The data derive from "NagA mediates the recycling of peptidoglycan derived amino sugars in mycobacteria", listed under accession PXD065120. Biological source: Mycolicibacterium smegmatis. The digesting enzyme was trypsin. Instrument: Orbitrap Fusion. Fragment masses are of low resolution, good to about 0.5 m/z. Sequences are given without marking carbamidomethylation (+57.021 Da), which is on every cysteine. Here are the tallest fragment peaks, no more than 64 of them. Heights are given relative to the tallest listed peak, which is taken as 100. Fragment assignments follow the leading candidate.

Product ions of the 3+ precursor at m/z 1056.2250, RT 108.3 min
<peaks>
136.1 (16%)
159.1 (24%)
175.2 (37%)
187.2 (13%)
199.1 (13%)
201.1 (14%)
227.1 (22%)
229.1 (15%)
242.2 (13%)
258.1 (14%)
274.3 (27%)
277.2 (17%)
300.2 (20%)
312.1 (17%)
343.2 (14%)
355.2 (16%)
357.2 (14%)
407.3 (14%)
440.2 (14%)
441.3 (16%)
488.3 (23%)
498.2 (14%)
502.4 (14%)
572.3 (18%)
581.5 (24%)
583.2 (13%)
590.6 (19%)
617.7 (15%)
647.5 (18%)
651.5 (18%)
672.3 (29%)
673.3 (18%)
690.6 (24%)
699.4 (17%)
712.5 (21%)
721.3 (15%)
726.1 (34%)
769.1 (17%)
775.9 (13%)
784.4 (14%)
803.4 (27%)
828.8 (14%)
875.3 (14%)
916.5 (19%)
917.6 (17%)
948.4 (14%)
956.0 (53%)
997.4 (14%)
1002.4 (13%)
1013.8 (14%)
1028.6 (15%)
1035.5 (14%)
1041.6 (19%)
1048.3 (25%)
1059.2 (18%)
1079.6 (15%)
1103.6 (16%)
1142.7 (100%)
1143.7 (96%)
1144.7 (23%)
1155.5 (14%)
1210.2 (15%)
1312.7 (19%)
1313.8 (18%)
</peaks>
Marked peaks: 1142.7 = y9, 956.0 = b18^2, 175.2 = y1, 726.1 = b13-18^2, 672.3 = b5, 803.4 = y6, 159.1 = Imm-W, 488.3 = y4, 1312.7 = y11, 916.5 = y7, 1313.8 = y11 M+1, 699.4 = b12^2, 312.1 = b3-18, 948.4 = b8-17, 498.2 = b4-18, 784.4 = b14^2, 199.1 = b2-18
Peptide matches:
  ESLWRPPVLTMSAVEGTGLPELWETVLR - probable
Modified residues: none
Calculated mass: 3165.6533 Da
Precursor mass error: -0.0 ppm
Intensity explained: 35%
Bond coverage: 10 of 27
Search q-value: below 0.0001
Protein match: LAO/AO transport system ATPase (MSMEI_3079, I7FLE2)
Protein's organism: Mycolicibacterium smegmatis
Measured neutral mass: 3165.653 Da
Order not shown by the fragments: E1-R5, P6-S12, A13-V14, E15-T17, P20-E21, W23-E24, T25-L27